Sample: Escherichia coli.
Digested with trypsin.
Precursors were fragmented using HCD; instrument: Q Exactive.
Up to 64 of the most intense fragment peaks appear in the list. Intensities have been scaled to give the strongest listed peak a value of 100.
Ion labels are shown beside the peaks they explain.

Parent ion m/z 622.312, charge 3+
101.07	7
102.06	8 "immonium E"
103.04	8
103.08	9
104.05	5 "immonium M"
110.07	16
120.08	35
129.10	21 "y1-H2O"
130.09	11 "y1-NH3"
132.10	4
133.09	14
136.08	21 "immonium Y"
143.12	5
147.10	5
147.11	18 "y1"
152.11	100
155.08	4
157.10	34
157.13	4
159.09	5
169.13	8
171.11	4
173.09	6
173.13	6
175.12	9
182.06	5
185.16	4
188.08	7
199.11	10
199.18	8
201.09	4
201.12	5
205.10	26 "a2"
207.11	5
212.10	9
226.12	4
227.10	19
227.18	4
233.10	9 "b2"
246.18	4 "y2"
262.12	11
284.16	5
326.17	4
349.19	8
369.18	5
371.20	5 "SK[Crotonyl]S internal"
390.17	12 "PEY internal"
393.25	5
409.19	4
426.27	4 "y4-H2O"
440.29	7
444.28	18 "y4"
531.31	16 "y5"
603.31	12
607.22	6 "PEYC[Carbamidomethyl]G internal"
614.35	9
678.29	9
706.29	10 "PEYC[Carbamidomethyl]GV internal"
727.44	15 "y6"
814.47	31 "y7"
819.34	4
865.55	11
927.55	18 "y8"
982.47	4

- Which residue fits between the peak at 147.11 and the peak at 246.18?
  Gap: 99.07 | Match: valine (V) | Residue mass: 99.07

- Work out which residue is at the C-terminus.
  K (lysine).

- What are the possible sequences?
  1. TMPEYC[Carbamidomethyl]GVISK[Crotonyl]SPTVK, probability 99%

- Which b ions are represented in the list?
  b2.